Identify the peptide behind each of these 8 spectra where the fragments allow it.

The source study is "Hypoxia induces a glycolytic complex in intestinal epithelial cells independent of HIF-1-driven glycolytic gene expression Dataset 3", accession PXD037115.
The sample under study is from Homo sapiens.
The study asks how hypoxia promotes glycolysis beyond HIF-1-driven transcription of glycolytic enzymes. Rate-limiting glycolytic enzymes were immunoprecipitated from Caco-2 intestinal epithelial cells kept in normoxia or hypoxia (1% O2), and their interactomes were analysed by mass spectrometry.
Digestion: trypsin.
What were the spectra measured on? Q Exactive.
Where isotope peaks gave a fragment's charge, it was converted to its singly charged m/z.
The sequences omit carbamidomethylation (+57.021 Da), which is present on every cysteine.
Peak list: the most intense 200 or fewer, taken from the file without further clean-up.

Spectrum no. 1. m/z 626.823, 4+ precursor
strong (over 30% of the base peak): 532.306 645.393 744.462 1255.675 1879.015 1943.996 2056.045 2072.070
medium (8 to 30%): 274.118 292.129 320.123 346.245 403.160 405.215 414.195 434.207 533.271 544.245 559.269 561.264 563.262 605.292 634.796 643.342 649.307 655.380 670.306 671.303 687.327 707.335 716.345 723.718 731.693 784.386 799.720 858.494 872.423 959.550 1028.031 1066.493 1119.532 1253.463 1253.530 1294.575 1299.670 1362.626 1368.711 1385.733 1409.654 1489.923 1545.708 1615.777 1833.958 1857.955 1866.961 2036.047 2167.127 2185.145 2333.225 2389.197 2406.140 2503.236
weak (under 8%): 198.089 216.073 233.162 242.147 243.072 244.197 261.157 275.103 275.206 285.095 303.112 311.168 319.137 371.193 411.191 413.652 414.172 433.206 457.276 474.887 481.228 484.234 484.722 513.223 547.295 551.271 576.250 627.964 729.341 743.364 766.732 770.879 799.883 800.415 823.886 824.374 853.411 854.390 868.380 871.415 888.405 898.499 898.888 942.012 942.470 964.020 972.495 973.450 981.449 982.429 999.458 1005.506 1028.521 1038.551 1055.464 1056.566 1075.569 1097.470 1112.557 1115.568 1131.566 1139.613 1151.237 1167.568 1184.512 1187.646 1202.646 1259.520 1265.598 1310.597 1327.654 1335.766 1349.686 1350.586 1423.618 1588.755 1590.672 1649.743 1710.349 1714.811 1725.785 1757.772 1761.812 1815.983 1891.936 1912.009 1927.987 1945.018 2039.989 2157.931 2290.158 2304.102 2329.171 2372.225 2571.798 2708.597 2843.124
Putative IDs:
#1 NGFIQSLKDDPSQS[Formyl]TNVLGEAKK (0.35)
Matched peaks: y(2) = 275.206; b(3) = 319.137; y(3) = 346.245; internal LGEA = 371.193; y(4)-H2O = 457.276; y(5) = 532.306; b(10)-NH3++ = 551.271; y(6) = 645.393; b(13)-NH3++ = 707.335; b(7)-NH3 = 743.364; y(7) = 744.462; y(15)-H2O++ = 799.883; b(15)++ = 823.886; y(8) = 858.494; y(9) = 959.550; y(19)-H2O++ = 1028.031; y(10)-H2O = 1056.566; y(11) = 1202.646; y(13)-H2O = 1368.711; b(14) = 1545.708; y(17) = 1857.955; y(22)-H2O = 2372.225

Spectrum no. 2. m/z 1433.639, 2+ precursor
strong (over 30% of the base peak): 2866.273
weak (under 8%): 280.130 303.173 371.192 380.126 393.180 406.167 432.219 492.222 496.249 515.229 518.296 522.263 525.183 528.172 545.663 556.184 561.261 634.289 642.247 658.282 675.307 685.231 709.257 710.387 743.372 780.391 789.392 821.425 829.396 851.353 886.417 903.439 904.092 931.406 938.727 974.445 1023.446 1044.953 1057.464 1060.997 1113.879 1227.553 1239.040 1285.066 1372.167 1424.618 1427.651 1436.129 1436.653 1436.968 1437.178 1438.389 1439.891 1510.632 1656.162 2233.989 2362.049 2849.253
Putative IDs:
#1 FNKDQQSAFYEILNMPNLNEEQR plus a calcium ion in place of two protons (+37.947 Da), site not determined (0.40)
Matched peaks: y(2) = 303.173; y(3) = 432.219; y(4) = 561.261; y(5)-NH3 = 658.282; y(5) = 675.307; y(15)++ = 974.445; y(17)-NH3++ = 1044.953; y(10)-NH3 = 1227.553; y(20)++ = 1239.040; precursor-H2O++ = 1424.618; y(18) = 2233.989; y(19) = 2362.049; precursor = 2866.273

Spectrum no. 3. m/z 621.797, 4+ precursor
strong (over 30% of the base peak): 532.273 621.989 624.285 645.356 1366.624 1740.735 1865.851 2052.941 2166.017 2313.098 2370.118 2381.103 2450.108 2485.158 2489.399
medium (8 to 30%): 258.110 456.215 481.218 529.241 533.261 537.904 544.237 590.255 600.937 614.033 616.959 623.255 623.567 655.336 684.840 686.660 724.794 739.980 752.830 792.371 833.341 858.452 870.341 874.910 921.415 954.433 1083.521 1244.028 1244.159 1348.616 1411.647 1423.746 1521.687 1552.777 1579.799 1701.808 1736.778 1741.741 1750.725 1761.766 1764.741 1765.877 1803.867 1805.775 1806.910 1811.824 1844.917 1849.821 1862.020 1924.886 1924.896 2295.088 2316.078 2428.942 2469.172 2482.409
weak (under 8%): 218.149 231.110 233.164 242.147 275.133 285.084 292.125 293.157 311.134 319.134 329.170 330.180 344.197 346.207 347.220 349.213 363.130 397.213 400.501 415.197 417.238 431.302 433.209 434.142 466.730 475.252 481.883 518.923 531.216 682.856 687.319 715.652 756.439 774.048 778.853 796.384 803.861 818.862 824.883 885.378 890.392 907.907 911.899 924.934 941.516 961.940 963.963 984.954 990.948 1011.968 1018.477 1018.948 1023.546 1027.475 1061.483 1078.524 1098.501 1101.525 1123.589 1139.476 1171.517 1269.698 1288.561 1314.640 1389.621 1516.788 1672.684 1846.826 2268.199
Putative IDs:
#1 NGFIQSLKDDPSQSANVLGEAQK with a calcium ion in place of two protons (+37.947 Da); the site is not settled (0.40)
Matched peaks: b(3) = 319.134; y(3) = 346.207; b(4)-NH3 = 415.197; y(4) = 475.252; y(5) = 532.273; y(6) = 645.356; y(8) = 858.452; b(17)-NH3++ = 911.899; y(18)-NH3++ = 954.433; y(19)-NH3++ = 1018.477; b(20)-NH3++ = 1061.483; y(20)++ = 1083.521; b(10)-NH3 = 1139.476; b(16) = 1740.735; b(16) iso1 = 1741.741; y(18) = 1924.896; y(19) = 2052.941; y(20) = 2166.017; y(21)-H2O = 2295.088; y(21) = 2313.098; y(22) = 2370.118

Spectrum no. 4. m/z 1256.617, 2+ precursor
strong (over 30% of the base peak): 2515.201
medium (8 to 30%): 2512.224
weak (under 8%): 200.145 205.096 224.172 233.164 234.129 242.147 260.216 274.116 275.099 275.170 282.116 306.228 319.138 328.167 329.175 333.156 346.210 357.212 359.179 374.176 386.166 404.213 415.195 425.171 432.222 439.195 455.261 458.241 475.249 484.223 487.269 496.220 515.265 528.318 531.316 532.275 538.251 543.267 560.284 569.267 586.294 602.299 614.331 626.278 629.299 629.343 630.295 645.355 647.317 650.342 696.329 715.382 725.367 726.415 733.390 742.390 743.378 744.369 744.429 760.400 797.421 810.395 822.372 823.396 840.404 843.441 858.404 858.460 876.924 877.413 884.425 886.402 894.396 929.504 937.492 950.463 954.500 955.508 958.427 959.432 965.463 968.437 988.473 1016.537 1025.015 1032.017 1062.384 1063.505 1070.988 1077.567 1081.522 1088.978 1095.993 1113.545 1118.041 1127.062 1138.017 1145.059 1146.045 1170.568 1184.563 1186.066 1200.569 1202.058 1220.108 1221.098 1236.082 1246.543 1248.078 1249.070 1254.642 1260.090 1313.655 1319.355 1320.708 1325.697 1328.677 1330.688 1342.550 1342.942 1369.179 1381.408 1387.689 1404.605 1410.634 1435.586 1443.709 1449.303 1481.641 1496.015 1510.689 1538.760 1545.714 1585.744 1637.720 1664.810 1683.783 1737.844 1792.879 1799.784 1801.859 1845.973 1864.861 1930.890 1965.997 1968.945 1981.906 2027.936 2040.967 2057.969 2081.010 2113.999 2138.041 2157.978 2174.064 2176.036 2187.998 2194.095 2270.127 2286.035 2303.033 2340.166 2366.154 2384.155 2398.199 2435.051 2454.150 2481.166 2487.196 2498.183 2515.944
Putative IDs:
#1 NGFIQSLKDDPSQSANLLAEAKK + a calcium ion in place of two protons (+37.947 Da) (site open) (0.40)
Matched peaks: b(3) = 319.138; b(4)-NH3 = 415.195; b(4) = 432.222; y(5)-H2O = 528.318; b(5) = 560.284; b(6)-H2O = 629.299; b(6)-NH3 = 630.295; b(6) = 647.317; b(7)-H2O = 742.390; b(7)-NH3 = 743.378; b(7) = 760.400; y(16)++ = 876.924; y(19)-H2O++ = 1032.017; y(19) = 2081.010; y(20) = 2194.095; b(22) = 2366.154; y(22) = 2398.199; precursor = 2512.224

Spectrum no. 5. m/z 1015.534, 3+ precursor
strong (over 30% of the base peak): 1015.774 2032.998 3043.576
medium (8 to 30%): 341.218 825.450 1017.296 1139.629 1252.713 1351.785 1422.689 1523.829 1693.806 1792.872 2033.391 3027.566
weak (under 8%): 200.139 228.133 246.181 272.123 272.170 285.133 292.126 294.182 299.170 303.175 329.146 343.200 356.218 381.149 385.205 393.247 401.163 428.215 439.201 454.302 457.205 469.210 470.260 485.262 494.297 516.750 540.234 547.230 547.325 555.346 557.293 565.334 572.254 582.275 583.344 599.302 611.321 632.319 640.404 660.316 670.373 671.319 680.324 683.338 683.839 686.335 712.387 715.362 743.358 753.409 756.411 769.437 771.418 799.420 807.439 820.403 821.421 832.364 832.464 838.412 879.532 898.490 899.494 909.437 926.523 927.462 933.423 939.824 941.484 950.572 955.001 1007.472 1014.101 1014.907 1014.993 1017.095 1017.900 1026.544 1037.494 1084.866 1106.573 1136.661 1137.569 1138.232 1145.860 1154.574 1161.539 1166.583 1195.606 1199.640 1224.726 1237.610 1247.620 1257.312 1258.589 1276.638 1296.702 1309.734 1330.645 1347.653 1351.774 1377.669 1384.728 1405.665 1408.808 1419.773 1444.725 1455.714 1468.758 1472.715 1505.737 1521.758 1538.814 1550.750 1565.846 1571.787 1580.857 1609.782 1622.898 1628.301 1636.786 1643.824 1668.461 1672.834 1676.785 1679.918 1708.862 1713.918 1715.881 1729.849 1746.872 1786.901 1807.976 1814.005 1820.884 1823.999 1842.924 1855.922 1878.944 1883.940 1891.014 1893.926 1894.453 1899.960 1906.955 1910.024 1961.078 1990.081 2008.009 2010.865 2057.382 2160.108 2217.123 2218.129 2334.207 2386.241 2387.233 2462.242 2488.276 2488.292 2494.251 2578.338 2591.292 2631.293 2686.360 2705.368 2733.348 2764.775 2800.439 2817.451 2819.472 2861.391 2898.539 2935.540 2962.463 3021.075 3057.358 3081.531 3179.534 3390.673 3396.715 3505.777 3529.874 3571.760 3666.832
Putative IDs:
#1 NIILEEGKEILVGDVGQT[Dehydrated]VDDPYATFVK (0.35)
#2 NIILEEGKEILVGDVGQTVD[Dehydrated]DPYATFVK (0.25)
#3 NIILEEGKEILVGDVGQTVDD[Dehydrated]PYATFVK (0.25)
Same sequence; the site is what is uncertain.
Taxon: Homo sapiens
Matched peaks (first sequence): a(2) = 200.139; b(2) = 228.133; y(2) = 246.181; internal VGD = 272.123; internal GDVG = 329.146; b(3) = 341.218; internal ILE = 356.218; internal LVGD = 385.205; y(3) = 393.247; b(4) = 454.302; internal ILEE = 485.262; y(4) = 494.297; y(5)-H2O = 547.325; a(5) = 555.346; y(5) = 565.334; b(5) = 583.344; y(12)++ = 683.338; y(12)++ iso1 = 683.839; b(6) = 712.387; b(14)-H2O++ = 753.409; y(7)-H2O = 807.439; y(7) = 825.450; y(26)+++ = 939.824; b(9) = 1026.544; y(9)-H2O = 1037.494; b(10) = 1139.629; y(10) = 1154.574; a(11) = 1224.726; y(11) = 1237.610; b(11) = 1252.713; y(12)-H2O = 1347.653; b(12) = 1351.785; y(13)-NH3 = 1405.665; b(13) = 1408.808; y(13) = 1422.689; y(14) = 1521.758; b(14) = 1523.829; b(15) = 1622.898; y(15) = 1636.786; y(16)-NH3 = 1676.785; b(16) = 1679.918; y(16) = 1693.806; y(17) = 1792.872; b(17) = 1807.976; b(18) = 1891.014; b(19) = 1990.081; y(23) = 2462.242; y(24) = 2591.292; y(25)-H2O = 2686.360; y(26)-NH3 = 2800.439; y(26) = 2817.451

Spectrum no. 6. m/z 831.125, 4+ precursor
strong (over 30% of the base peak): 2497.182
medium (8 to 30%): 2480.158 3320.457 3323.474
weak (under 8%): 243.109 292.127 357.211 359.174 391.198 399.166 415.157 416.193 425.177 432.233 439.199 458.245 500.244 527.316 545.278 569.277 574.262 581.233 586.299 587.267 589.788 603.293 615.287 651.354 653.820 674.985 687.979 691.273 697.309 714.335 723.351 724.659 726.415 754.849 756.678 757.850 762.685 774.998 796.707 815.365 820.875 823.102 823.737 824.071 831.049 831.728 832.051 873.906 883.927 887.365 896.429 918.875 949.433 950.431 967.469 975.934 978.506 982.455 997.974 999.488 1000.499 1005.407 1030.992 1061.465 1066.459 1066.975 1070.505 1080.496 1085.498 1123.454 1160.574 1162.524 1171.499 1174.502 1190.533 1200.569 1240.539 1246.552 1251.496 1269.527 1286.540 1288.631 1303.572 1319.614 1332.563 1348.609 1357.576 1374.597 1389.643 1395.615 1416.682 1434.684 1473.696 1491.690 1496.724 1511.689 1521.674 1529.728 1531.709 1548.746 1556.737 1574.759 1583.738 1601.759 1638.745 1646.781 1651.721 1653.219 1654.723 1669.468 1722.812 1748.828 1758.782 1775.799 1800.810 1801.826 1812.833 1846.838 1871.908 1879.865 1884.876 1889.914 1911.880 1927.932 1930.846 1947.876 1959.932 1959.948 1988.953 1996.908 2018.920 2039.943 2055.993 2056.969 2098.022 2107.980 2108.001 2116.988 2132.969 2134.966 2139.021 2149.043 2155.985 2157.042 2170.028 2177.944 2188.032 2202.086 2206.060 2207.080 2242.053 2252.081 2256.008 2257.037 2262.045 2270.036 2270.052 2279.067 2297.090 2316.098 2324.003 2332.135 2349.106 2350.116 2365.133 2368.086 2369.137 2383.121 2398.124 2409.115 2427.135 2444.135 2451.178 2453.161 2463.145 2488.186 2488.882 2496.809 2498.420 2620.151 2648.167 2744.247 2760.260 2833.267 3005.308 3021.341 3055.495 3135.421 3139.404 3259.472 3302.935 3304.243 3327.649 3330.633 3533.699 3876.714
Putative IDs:
#1 ADNNFNKEQQNAFYEILNM[Oxidation]PNLNEEQR and a sodium ion in place of a proton (+21.982 Da), position not fixed by the fragments (0.40)
Matched peaks: y(4)++ = 292.127; b(4) = 415.157; y(12)++ = 754.849; b(9) = 1061.465; y(17)++ = 1066.975; b(10)-H2O = 1171.499; b(20)-H2O++ = 1190.533; b(11)-NH3 = 1286.540; b(11) = 1303.572; b(12)-NH3 = 1357.576; b(12) = 1374.597; y(11) = 1395.615; y(12)-NH3 = 1491.690; b(13) = 1521.674; y(14) = 1800.810; y(14) iso1 = 1801.826; y(15)-NH3 = 1930.846; y(15) = 1947.876; y(16) = 2018.920; b(17) = 2039.943; y(17) = 2132.969; b(20) = 2398.124; y(22) = 2760.260; y(24) = 3021.341; y(25) = 3135.421

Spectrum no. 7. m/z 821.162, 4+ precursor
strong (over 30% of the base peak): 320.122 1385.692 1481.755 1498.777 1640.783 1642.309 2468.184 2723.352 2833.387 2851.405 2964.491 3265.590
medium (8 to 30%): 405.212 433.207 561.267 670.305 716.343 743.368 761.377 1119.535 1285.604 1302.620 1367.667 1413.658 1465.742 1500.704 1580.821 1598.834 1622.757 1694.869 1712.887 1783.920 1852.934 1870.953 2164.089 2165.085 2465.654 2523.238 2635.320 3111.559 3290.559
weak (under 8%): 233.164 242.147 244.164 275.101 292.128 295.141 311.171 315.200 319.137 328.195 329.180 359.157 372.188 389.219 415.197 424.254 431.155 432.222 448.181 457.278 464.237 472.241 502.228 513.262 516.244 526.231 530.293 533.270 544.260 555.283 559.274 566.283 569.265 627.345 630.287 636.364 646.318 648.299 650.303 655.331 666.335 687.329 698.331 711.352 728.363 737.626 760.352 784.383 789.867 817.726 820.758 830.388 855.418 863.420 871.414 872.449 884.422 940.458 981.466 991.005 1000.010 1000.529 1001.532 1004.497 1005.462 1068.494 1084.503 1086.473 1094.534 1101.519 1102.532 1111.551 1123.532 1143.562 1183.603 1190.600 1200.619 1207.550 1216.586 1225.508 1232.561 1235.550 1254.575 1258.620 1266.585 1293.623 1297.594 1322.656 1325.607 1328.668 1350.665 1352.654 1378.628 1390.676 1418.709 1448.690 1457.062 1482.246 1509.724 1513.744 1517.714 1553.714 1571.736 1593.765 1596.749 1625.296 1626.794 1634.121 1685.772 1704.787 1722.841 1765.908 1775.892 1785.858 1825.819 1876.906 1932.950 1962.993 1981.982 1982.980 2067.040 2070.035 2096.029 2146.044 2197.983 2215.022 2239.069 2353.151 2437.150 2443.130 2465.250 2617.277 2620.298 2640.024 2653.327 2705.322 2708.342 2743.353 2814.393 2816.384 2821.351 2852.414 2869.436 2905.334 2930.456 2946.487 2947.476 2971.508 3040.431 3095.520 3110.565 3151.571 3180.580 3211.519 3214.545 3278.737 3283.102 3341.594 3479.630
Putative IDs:
#1 NGFIQSLKDDPSQS[Dehydrated]ANVLGEAQKLNDSQAPK (0.30)
Matched peaks: y(2) = 244.164; internal IQS-H2O = 311.171; y(3) = 315.200; b(3) = 319.137; internal AQK = 328.195; internal IQS = 329.180; internal KDD = 359.157; b(4)-NH3 = 415.197; b(4) = 432.222; y(5)-NH3 = 513.262; y(5) = 530.293; b(6)-NH3 = 630.287; b(7)-NH3 = 743.368; y(8)-NH3 = 855.418; y(8) = 872.449; b(18)-NH3++ = 940.458; y(9) = 1000.529; y(9) iso1 = 1001.532; b(10)-NH3 = 1101.519; y(10)-NH3 = 1111.551; b(12)-NH3 = 1285.604; b(12) = 1302.620; y(12) = 1328.668; y(26)-H2O++ = 1352.654; y(13)-H2O = 1367.667; y(13) = 1385.692; b(13)-NH3 = 1413.658; y(14)-NH3 = 1481.755; y(14) = 1498.777; b(15)-NH3 = 1553.714; y(15)-NH3 = 1580.821; y(16)-NH3 = 1694.869; y(17)-NH3 = 1765.908; y(19)-NH3 = 1962.993; y(20) = 2067.040; y(21)-H2O = 2146.044; y(21) = 2164.089; y(21) iso1 = 2165.085; b(24) = 2523.238; y(25)-H2O = 2617.277; b(25)-NH3 = 2620.298; y(25) = 2635.320; y(26)-NH3 = 2705.322; b(27)-H2O = 2821.351; y(27)-NH3 = 2833.387; y(28)-NH3 = 2946.487; y(28)-NH3 iso1 = 2947.476; y(29) = 3110.565

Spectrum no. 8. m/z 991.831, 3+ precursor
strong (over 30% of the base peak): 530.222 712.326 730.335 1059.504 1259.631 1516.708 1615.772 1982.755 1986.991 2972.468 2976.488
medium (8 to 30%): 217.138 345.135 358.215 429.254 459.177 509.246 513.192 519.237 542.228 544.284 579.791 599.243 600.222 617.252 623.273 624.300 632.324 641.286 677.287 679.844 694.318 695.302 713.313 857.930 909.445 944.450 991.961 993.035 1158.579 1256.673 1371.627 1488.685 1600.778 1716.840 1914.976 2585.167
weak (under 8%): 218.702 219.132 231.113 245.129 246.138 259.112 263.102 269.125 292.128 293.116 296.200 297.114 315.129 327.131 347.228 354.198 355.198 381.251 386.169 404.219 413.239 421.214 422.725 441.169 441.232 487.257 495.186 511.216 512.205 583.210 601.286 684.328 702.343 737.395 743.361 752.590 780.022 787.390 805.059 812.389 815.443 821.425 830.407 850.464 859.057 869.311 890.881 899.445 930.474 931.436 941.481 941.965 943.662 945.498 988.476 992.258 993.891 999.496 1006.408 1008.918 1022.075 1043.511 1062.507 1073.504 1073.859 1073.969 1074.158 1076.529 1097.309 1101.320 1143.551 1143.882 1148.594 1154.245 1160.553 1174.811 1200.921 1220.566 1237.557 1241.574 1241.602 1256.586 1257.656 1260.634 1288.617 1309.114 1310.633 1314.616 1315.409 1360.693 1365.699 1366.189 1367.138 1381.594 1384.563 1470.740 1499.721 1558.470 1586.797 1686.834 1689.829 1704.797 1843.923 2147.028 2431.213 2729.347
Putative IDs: no confident match